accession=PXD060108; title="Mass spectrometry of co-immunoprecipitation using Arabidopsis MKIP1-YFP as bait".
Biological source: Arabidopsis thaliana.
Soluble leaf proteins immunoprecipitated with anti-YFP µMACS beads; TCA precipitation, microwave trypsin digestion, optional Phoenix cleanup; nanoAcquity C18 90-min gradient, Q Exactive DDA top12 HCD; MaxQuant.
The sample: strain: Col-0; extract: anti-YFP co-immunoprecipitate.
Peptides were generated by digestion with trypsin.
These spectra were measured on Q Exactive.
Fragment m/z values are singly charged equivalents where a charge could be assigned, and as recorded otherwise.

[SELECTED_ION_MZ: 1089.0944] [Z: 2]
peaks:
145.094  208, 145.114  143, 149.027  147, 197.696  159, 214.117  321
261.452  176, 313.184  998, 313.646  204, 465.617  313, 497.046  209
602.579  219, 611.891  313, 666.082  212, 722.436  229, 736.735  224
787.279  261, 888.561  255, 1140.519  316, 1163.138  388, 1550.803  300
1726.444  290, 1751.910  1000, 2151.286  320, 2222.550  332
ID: NVVLPTGGDAIIAGAAAAPEEIK, 0.60
Observed mass: 2176.174 Da
Ions assigned: 1751.910 is y19, 214.117 is b2, 313.184 is b3